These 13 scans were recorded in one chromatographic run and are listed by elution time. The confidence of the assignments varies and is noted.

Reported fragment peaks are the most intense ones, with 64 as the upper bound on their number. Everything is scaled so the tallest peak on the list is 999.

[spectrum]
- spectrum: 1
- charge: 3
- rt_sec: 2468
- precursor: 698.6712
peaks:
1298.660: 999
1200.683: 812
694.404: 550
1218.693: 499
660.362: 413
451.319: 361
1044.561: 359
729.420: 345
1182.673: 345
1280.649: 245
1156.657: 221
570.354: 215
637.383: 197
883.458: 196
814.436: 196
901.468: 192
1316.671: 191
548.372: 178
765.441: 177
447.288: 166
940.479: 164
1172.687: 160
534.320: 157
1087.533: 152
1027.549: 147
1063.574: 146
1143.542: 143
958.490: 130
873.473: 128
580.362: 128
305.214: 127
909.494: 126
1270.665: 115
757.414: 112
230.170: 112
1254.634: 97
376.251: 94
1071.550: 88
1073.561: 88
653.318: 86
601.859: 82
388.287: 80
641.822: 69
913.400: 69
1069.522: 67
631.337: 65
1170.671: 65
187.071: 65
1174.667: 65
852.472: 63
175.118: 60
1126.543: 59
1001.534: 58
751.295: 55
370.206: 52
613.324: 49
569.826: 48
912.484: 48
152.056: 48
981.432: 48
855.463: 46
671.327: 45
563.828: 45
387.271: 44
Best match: [TMTpro]-AASGS[Phospho]PGSGEGSAGGEK[TMTpro]
Chance of being right: 0.99
Modified residues: a TMTpro tag on the N-terminus, phosphorylation on S5 and a TMTpro tag on K17; Precursor mass error: -0.3 ppm; Backbone bonds with an ion: 10 of 16; From protein: Transcription intermediary factor 1-beta (Trim28, Q62318)
Fragment ions:
tag ion	305.214
b1	376.251
b2	447.288
y1	451.319
b3	534.320
y2	580.362
y3	637.383
b5-H3PO4	660.362
y4	694.404
b6-H3PO4	757.414
y5	765.441
b7-H3PO4	814.436
y6	852.472
b8-H3PO4	901.468
y7	909.494
b9-H3PO4	958.490
b8-H2O	981.432
b10-H3PO4	1087.533

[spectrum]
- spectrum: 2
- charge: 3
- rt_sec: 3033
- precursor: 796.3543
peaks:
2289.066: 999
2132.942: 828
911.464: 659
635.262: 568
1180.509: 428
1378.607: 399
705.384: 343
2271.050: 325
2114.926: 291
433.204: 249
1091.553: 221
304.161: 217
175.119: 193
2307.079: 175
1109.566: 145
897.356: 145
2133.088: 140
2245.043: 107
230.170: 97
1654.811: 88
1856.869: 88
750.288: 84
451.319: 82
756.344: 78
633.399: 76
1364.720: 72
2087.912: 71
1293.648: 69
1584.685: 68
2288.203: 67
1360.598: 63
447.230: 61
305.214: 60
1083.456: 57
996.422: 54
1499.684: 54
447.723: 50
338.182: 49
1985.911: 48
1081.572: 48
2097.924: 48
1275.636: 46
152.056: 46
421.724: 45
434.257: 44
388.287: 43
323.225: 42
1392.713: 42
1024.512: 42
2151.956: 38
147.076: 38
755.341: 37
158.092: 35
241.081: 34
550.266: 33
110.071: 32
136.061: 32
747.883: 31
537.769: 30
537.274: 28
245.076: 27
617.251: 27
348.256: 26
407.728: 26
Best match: [TMTpro]-ERDHSPTPSVFN[Deamidated]S[Phospho]DEER
Chance of being right: 0.80
Alternatives: another sequence or form - 0.20
Fragment ions:
H immonium	110.071
y1-NH3	158.092
y1	175.119
y2	304.161
tag ion	305.214
b4 2+	421.724
y3	433.204
b1	434.257
y5-H3PO4	617.251
b3	705.384
b5-H2O	911.464
b7-H2O	1109.566
b9-H2O	1293.648
y12-H3PO4	1360.598
b10-H2O	1392.713
y14-H3PO4	1584.685
b12-H2O	1654.811
b14-H3PO4	1856.869
b15-H3PO4	1985.911

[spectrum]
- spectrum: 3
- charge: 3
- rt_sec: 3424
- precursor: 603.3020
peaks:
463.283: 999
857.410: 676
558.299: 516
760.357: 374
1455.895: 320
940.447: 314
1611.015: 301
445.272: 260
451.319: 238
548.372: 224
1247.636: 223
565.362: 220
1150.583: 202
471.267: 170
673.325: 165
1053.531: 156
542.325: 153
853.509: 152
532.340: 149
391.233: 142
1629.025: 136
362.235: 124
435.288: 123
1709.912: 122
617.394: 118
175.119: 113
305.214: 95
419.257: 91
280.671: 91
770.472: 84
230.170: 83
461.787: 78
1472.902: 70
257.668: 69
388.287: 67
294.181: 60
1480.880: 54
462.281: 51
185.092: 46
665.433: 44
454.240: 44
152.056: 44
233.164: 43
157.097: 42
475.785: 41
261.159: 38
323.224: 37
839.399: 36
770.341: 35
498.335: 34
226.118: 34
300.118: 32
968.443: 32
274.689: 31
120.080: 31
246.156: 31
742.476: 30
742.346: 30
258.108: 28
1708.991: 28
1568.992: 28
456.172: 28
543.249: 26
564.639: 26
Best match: [TMTpro]-GTPPLT[Phospho]PSDSPQAR
Chance of being right: 0.99
Modified residues: a TMTpro tag on the N-terminus and phosphorylation on T6; Precursor mass error: +0.2 ppm; Backbone bonds with an ion: 10 of 13; From protein: Zinc finger CCHC domain-containing protein 8 (Zcchc8, Q9CYA6)
Fragment ions:
PS-CO internal	157.097
y1	175.119
PS internal	185.092
PQ internal	226.118
y2	246.156
PSD internal	300.118
tag ion	305.214
b1	362.235
a2	435.288
b2-H2O	445.272
y4-NH3	454.240
b2	463.283
y4	471.267
a3	532.340
b3-H2O	542.325
y5	558.299
y6	673.325
y7-H2O	742.346
a5	742.476
y7	760.357
b5	770.472
y8-H2O	839.399
b6-H3PO4	853.509
y8	857.410
y9-H3PO4	940.447
y10-H3PO4	1053.531
y11-H3PO4	1150.583
y12-H3PO4	1247.636

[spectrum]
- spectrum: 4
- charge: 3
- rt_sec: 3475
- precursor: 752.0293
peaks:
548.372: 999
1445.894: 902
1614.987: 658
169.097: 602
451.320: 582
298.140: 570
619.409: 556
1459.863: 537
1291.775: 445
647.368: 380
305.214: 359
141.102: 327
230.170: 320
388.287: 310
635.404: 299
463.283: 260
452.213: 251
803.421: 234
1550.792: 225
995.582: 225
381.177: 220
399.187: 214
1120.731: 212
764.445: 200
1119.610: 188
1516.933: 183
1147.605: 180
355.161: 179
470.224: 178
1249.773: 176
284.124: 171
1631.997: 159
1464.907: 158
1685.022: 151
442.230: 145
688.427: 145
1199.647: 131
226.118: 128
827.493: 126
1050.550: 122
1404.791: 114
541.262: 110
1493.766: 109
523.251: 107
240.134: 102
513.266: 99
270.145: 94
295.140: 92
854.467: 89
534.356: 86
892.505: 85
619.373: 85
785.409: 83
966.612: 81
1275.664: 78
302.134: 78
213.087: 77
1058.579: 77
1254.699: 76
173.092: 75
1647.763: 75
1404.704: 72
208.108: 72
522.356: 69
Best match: [TMTpro]-GTPSSS[Phospho]PVS[Phospho]PQESPK[TMTpro] isolated at M+1
Chance of being right: 0.85
Alternatives: [TMTpro]-GTPSS[Phospho]SPVS[Phospho]PQESPK[TMTpro] isolated at M+1 - 0.15
Positional isomers that this scan does not fully resolve.
Modified residues: a TMTpro tag on the N-terminus, phosphorylation on S6, phosphorylation on S9 and a TMTpro tag on K15; Backbone bonds with an ion: 7 of 14; From protein: Sorbin and SH3 domain-containing protein 1 (Sorbs1, Q62417)
Fragment ions, assuming the first:
tag ion	305.214
PQE internal	355.161
y1	451.320
b2	463.283
y2	548.372
a4	619.373
y3	635.404
b4	647.368
y4	764.445
b6-H3PO4	803.421
y5	892.505
y7-H3PO4	1058.579
y9-H3PO4	1254.699

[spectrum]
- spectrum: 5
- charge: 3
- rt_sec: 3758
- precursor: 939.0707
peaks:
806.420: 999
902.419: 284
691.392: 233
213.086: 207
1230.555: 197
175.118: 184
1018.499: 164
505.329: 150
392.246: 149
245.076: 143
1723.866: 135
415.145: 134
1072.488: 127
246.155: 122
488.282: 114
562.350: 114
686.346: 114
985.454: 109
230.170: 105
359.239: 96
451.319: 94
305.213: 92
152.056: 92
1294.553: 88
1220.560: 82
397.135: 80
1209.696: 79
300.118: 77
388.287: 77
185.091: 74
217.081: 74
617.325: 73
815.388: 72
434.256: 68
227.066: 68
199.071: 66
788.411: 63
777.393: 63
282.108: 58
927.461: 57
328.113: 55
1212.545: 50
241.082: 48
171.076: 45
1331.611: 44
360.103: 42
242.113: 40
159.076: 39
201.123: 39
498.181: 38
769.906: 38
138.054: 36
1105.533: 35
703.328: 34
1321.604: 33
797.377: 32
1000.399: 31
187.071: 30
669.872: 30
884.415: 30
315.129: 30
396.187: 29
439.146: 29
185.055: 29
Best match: [TMTpro]-SLGEDPDSDTTGTSM[Oxidation]SES[Phospho]EELAR isolated at M+1
Chance of being right: 0.98
Modified residues: a TMTpro tag on the N-terminus, oxidation on M15 and phosphorylation on S18; Backbone bonds with an ion: 15 of 22; From protein: Opioid growth factor receptor (Ogfr, Q99PG2)
Fragment ions:
TG internal	159.076
y1	175.118
DP-CO internal	185.091
GE internal	187.071
DT-H2O internal	199.071
DP internal	213.086
DT internal	217.081
ED-H2O internal	227.066
ED internal	245.076
y2	246.155
PDS-H2O internal	282.108
PDS internal	300.118
tag ion	305.213
DPD internal	328.113
y3	359.239
b1	392.246
DPDS internal	415.145
y4	488.282
b2	505.329
b3	562.350
y5	617.325
y6-H3PO4	686.346
b4	691.392
b5-H2O	788.411
b5	806.420
y7-H3PO4	815.388
y8-H3PO4	902.419
y8	1000.399
b7	1018.499
b8	1105.533
b9	1220.560
y12-H3PO4	1294.553
b10	1321.604

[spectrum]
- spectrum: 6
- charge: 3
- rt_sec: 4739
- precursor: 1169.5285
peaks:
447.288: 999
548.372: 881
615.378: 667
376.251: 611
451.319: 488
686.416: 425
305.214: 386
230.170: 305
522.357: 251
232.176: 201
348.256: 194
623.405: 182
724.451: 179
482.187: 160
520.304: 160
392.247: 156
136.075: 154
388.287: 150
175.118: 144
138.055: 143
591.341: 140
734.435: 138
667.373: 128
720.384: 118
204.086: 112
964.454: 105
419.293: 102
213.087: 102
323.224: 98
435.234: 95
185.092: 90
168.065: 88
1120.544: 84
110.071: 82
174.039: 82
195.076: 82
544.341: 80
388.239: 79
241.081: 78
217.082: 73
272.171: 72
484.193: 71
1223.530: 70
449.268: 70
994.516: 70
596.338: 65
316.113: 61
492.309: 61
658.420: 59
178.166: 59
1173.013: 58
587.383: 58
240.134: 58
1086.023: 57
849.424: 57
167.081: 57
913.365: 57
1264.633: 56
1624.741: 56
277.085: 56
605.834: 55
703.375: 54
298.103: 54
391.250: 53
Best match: [TMTpro]-SGAAEEDDSGVEVYY[Phospho]REGEDEVGEPK[TMTpro] isolated at M+2
Chance of being right: 0.45
Alternatives: [TMTpro]-SGAAEEDDSGVEVY[Phospho]YREGEDEVGEPK[TMTpro] isolated at M+2 - 0.30; [TMTpro]-SGAAEEDDS[Phospho]GVEVYYREGEDEVGEPK[TMTpro] isolated at M+2 - 0.10
Positional isomers that this scan does not fully resolve.
From protein: Protein RRP5 homolog (Pdcd11, Q6NS46)
Fragment ions, assuming the first:
Y immonium	136.075
EGE-H2O internal	298.103
tag ion	305.214
EGE internal	316.113
b1	392.247
b2	449.268
y1	451.319
a3	492.309
b3	520.304
y2	548.372
b4	591.341
b5	720.384
y4	734.435
b6	849.424
b7	964.454
b10	1223.530

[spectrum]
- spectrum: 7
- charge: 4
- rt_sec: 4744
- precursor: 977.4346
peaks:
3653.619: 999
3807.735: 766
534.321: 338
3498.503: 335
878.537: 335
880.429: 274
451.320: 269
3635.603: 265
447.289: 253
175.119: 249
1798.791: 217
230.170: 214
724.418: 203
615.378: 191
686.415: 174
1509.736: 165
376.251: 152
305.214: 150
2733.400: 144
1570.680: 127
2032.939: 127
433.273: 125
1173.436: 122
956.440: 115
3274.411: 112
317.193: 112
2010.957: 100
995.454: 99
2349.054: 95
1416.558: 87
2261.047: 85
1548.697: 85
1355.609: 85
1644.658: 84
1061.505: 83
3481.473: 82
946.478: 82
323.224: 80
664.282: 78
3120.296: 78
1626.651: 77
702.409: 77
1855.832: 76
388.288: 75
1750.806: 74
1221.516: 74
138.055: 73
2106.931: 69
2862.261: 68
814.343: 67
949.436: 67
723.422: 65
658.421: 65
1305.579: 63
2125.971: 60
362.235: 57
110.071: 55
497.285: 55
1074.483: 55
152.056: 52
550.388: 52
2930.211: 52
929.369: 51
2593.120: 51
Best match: [TMTpro]-ANS[Phospho]AEGGNGLEEDVSAEETSFSDQPVFFREFR isolated at M+1
Chance of being right: 0.15
Alternatives: [TMTpro]-ANSAEGGN[Deamidated]GLEEDVS[Phospho]AEETSFSDQPVFFREFR - 0.15; [TMTpro]-AHNDHPNNFSRSPPYTDDVNGC[Carbamidomethyl]WGWQQSWE isolated at M+1 - 0.15; [TMTpro]-ANSAEGGNGLEEDVS[Phospho]AEETSFSDQ[Deamidated]PVFFREFR - 0.15; another sequence or form - 0.40
Fragment ions, assuming the first:
y1	175.119
tag ion	305.214
b1	376.251
y19-NH3	2261.047

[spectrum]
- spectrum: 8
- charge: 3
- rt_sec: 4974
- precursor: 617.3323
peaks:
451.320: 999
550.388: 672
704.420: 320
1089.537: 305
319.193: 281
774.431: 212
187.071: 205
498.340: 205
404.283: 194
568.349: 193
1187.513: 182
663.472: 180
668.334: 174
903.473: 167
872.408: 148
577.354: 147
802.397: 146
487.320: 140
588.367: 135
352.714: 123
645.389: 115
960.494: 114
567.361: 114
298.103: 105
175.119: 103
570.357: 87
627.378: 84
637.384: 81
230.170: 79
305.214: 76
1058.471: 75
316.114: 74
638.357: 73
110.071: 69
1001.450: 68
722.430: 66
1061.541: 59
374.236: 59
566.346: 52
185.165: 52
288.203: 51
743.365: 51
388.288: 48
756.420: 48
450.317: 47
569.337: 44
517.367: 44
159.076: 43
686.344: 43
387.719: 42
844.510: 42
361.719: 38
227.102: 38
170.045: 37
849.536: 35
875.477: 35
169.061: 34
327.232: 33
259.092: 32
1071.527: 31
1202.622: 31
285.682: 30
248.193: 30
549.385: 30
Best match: [TMTpro]-S[Phospho]LTGEEGELVK[TMTpro]
Chance of being right: 0.99
Modified residues: a TMTpro tag on the N-terminus, phosphorylation on S1 and a TMTpro tag on K11; Precursor mass error: +1.1 ppm; Backbone bonds with an ion: 8 of 10; From protein: Sphingosine-1-phosphate phosphatase 1 (Sgpp1, Q9JI99)
Fragment ions:
TG internal	159.076
GE-H2O internal	169.061
GE internal	187.071
EE internal	259.092
GEE-H2O internal	298.103
tag ion	305.214
GEE internal	316.114
y1	451.320
b2-H3PO4	487.320
y2	550.388
b3-H3PO4	588.367
b4-H3PO4	645.389
y3	663.472
b3-H2O	668.334
b3	686.344
b4	743.365
b5-H3PO4	774.431
y5	849.536
b5	872.408
b6-H3PO4	903.473
b7-H3PO4	960.494
b6	1001.450
b7	1058.471
b8-H3PO4	1089.537
b8	1187.513
b9-H3PO4	1202.622

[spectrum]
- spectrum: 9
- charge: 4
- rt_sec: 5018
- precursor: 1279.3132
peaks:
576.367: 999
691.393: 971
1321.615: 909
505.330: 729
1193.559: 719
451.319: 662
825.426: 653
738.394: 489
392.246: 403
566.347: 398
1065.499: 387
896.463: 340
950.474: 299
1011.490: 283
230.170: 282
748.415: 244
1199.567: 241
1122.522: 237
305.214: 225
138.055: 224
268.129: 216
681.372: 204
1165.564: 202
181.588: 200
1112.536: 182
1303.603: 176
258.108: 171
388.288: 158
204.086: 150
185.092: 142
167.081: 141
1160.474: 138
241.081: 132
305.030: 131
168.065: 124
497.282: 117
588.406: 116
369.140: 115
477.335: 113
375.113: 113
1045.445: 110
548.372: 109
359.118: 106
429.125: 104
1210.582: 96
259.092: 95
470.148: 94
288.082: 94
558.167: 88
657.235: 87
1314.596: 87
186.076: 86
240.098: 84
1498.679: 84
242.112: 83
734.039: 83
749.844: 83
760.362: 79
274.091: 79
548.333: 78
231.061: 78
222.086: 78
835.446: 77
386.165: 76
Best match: [TMTpro]-SSS[Phospho]DFFESEDQLQDTDDLDDSHRQSVC[Carbamidomethyl]SMSDLEMEPDK[TMTpro] isolated at M+1
Chance of being right: 0.35
Alternatives: [TMTpro]-SS[Phospho]SDFFESEDQLQDTDDLDDSHRQSVC[Carbamidomethyl]SMSDLEMEPDK[TMTpro] isolated at M+1 - 0.15; another sequence or form - 0.50
Positional isomers that this scan does not fully resolve.
Fragment ions, assuming the first:
tag ion	305.214
b1	392.246
y1	451.319
y2-H2O	548.333
y2	566.347

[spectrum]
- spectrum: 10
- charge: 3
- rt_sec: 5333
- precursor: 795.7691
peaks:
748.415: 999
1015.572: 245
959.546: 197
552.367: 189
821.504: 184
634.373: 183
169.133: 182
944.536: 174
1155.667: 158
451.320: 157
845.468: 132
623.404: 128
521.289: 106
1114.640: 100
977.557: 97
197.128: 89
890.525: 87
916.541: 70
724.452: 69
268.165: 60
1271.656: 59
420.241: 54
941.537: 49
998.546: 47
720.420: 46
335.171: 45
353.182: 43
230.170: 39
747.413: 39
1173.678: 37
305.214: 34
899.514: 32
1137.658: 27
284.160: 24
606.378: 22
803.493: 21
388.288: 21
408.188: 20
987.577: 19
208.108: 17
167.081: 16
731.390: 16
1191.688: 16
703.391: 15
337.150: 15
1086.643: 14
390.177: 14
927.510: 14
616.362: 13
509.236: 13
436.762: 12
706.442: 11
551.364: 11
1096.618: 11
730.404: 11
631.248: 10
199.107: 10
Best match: [TMTpro]-DTLNPVAVPVSS[Phospho]PTATK[TMTpro]
Chance of being right: 0.95
Modified residues: a TMTpro tag on the N-terminus, phosphorylation on S12 and a TMTpro tag on K17; Precursor mass error: +0.2 ppm; Backbone bonds with an ion: 13 of 16; From protein: La-related protein 4 (Larp4, Q8BWW4)
Fragment ions:
PV-CO internal	169.133
PV internal	197.128
PT internal	199.107
PVA internal	268.165
PVS internal	284.160
tag ion	305.214
b1	420.241
y1	451.320
b2	521.289
y2	552.367
a3	606.378
b3-H2O	616.362
y3	623.404
b3	634.373
y4-H2O	706.442
a4	720.420
y4	724.452
b4-H2O	730.404
b4-NH3	731.390
b4	748.415
y5-H2O	803.493
y5	821.504
b5	845.468
y6-H3PO4	890.525
a6	916.541
b6-NH3	927.510
b6	944.536
y7-H3PO4	977.557
a7	987.577
b7-NH3	998.546
b7	1015.572
a8	1086.643
b8	1114.640
y9-H3PO4	1173.678
y9	1271.656

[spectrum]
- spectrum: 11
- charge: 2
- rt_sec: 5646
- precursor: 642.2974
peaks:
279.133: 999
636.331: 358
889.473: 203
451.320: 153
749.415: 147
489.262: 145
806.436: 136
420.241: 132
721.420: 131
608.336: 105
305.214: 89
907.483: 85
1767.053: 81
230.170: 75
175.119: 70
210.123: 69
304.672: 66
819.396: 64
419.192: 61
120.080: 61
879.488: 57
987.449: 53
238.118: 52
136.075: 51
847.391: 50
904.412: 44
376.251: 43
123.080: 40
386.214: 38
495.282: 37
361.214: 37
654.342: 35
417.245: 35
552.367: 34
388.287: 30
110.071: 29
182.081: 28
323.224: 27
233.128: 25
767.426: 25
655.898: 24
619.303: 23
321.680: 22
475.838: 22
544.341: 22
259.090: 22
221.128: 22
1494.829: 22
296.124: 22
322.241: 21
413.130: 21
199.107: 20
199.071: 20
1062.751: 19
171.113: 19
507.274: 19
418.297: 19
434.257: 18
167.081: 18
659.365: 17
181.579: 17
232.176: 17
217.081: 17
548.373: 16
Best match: [TMTpro]-DS[Phospho]FIGTPY
Chance of being right: 0.99
Modified residues: a TMTpro tag on the N-terminus and phosphorylation on S2; Precursor mass error: -0.4 ppm; Backbone bonds with an ion: 5 of 7
Fragment ions:
F immonium	120.080
Y immonium	136.075
IG internal	171.113
y1	182.081
TP internal	199.107
y2	279.133
tag ion	305.214
y4-H2O	419.192
b1	420.241
b2-H3PO4	489.262
b3-H3PO4	636.331
b4-H3PO4	749.415
b5-H3PO4	806.436
a4	819.396
b4	847.391
b5	904.412
b6-H3PO4	907.483
b6-H2O	987.449

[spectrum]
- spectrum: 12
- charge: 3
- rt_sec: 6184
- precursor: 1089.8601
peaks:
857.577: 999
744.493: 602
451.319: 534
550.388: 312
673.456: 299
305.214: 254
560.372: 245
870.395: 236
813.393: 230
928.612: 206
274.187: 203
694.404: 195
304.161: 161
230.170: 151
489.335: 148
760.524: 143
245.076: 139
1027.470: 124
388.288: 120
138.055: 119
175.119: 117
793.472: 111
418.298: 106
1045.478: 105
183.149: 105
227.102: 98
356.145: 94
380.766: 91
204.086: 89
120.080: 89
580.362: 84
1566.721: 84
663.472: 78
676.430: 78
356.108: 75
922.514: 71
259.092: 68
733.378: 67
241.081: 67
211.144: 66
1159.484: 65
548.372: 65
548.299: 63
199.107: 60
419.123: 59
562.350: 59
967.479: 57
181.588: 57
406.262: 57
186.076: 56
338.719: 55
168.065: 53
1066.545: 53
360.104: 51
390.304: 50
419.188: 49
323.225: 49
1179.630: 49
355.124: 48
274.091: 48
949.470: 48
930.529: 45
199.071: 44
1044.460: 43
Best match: [TMTpro]-LAALALAS[Phospho]SENSSTPEEC[Carbamidomethyl]EEVNEK[TMTpro] isolated at M+1
Chance of being right: 0.30
Alternatives: [TMTpro]-LAALALASS[Phospho]ENSSTPEEC[Carbamidomethyl]EEVNEK[TMTpro] isolated at M+1 - 0.25; [TMTpro]-LAALALASSENSST[Phospho]PEEC[Carbamidomethyl]EEVNEK[TMTpro] isolated at M+1 - 0.20; [TMTpro]-LAALALASSENS[Phospho]STPEEC[Carbamidomethyl]EEVNEK[TMTpro] isolated at M+1 - 0.10
Positional isomers that this scan does not fully resolve.
From protein: Nucleolar protein 56 (Nop56, Q9D6Z1)
Fragment ions, assuming the first:
TP internal	199.107
PE internal	227.102
EE-H2O internal	241.081
EE internal	259.092
tag ion	305.214
PEE internal	356.145
a1	390.304
b1	418.298
EEC[Carbamidomethyl] internal	419.123
y1	451.319
b2	489.335
b3	560.372
y2-H2O	562.350
y2	580.362
b4	673.456
y3	694.404
b5	744.493
y4	793.472
b6	857.577
y5	922.514
b7	928.612
y10	1566.721

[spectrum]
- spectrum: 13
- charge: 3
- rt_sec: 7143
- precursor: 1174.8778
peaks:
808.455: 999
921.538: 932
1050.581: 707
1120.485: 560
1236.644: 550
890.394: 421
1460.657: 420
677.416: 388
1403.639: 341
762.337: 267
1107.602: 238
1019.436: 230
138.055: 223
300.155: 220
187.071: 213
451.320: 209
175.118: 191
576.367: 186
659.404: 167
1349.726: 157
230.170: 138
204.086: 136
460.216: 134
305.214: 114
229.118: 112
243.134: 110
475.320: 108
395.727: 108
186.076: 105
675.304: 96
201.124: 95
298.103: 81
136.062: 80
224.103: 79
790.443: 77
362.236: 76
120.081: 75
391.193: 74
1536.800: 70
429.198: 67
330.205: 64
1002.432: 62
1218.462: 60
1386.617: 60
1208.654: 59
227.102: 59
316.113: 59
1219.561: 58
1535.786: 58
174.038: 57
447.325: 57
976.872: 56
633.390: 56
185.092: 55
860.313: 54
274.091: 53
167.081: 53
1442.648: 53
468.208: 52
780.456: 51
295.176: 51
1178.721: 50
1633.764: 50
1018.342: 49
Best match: [TMTpro]-GITTMIEGELGEVEAEGPSVTEGASSQS[Phospho]SER isolated at M+1
Chance of being right: 0.90
Alternatives: [TMTpro]-GITTMIEGELGEVEAEGPSVTEGASSQSS[Phospho]ER isolated at M+1 - 0.05
Positional isomers that this scan does not fully resolve.
Modified residues: a TMTpro tag on the N-terminus and phosphorylation on S28; Backbone bonds with an ion: 15 of 30; From protein: Protein MON2 homolog (Mon2, Q80TL7)
Fragment ions, assuming the first:
PS-H2O internal	167.081
y1	175.118
PS internal	185.092
EG internal	187.071
VT internal	201.124
EV internal	229.118
IE internal	243.134
EGE-H2O internal	298.103
IEG internal	300.155
tag ion	305.214
EGE internal	316.113
b1	362.236
y3	391.193
IEGE internal	429.198
a2	447.325
y4-H3PO4	460.216
b2	475.320
b3	576.367
b4-H2O	659.404
y6-H3PO4	675.304
b4	677.416
y7-H3PO4	762.337
a5	780.456
b5-H2O	790.443
b5	808.455
y7	860.313
y9-H3PO4	890.394
b6	921.538
y10-H3PO4	1019.436
b7	1050.581
b8	1107.602
y11-H3PO4	1120.485
a9	1208.654
y11	1218.462
y12-H3PO4	1219.561
b9	1236.644
b10	1349.726
y14-H3PO4	1403.639
y15-H3PO4	1460.657
b12	1535.786
b12 isotope	1536.800

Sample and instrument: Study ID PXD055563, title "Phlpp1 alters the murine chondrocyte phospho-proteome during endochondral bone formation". The sample under study is from Mus musculus. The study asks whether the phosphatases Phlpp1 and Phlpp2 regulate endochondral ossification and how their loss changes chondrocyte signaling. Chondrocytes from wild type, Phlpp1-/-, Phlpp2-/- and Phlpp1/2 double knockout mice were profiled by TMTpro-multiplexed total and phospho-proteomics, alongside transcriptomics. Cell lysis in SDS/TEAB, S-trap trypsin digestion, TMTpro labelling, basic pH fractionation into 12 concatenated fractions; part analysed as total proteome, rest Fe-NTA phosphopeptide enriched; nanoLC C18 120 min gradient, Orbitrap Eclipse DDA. The digest was prepared with trypsin.